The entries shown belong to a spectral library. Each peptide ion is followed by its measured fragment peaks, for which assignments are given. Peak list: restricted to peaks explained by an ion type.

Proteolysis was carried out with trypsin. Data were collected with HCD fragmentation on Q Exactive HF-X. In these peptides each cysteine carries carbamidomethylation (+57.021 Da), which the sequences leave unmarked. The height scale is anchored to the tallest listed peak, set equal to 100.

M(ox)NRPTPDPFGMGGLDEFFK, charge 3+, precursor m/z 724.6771
104.05 (17%) M immonium | 120.08 (73%) F immonium | 129.10 (32%) y1-H2O | 147.11 (26%) y1 |
198.09 (31%) b2-CH4SO | 414.69 (21%) b7 2+ | 463.22 (22%) b8 2+ | 565.27 (36%) b10 2+ |
570.30 (15%) y4 | 616.29 (30%) b5 | 672.83 (22%) y12 2+ | 713.35 (16%) b6 |
764.37 (19%) b7-CH4SO | 828.38 (100%) b7 | 855.43 (21%) y7 | 912.46 (86%) y8 |
1043.49 (17%) y9 | 1100.52 (71%) y10 | 1129.52 (20%) b10
Certainty: 99%

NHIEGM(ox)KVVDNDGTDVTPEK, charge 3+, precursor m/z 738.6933
110.07 (8%) H immonium | 129.10 (27%) y1-H2O | 147.11 (16%) y1 | 224.12 (7%) a2 |
227.11 (9%) internal PE | 235.09 (32%) b2-NH3 | 252.11 (100%) b2 | 347.18 (5%) b3-H2O |
348.17 (6%) b3-NH3 | 355.20 (5%) y3-H2O | 365.20 (35%) b3 | 373.21 (68%) y3 |
395.21 (36%) y7 2+ | 413.71 (7%) b7 2+ | 454.23 (10%) b8-H2O 2+ | 454.73 (8%) b8-NH3 2+ |
463.24 (23%) b8 2+ | 474.26 (18%) y4 | 477.21 (5%) b4-NH3 | 494.24 (10%) b4 |
512.77 (14%) b9 2+ | 570.29 (10%) b10 2+ | 573.33 (15%) y5 | 618.79 (5%) b11-NH3 2+ |
684.83 (4%) b12 2+ | 688.35 (7%) y6 | 698.30 (15%) b6 | 700.68 (11%) y19 3+ |
717.36 (26%) p-CH4SO 3+ | 732.69 (8%) p-H2O 3+ | 733.02 (39%) p-NH3 3+ | 789.39 (8%) y7 |
812.35 (6%) b15-H2O 2+ | 821.37 (11%) b15 2+ | 826.39 (8%) b7 | 846.43 (21%) y8 |
860.91 (7%) y16 2+ | 861.42 (9%) y16 2+ isotope | 916.44 (10%) y17-H2O 2+ | 921.44 (6%) b17 2+ |
925.45 (19%) b8 | 949.98 (14%) y18-CH4SO 2+ | 961.47 (11%) y9 | 973.48 (6%) y18-NH3 2+ |
981.99 (23%) y18 2+ | 1075.51 (21%) y10 | 1172.51 (6%) y11-H2O | 1190.53 (28%) y11 |
1289.60 (22%) y12
Certainty: 99%

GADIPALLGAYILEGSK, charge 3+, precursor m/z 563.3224
101.07 (66%) a2 | 129.07 (53%) b2 | 136.08 (87%) Y immonium | 169.10 (70%) internal PA |
244.10 (100%) b3 | 282.18 (68%) internal IPA | 291.17 (46%) y3 | 329.18 (27%) a4 |
357.18 (42%) b4 | 533.30 (85%) y5 | 638.36 (24%) b7 | 646.38 (61%) y6 |
666.39 (27%) y13 2+ | 809.45 (41%) y7 | 937.51 (97%) y9 | 1050.59 (33%) y10
Certainty: 99%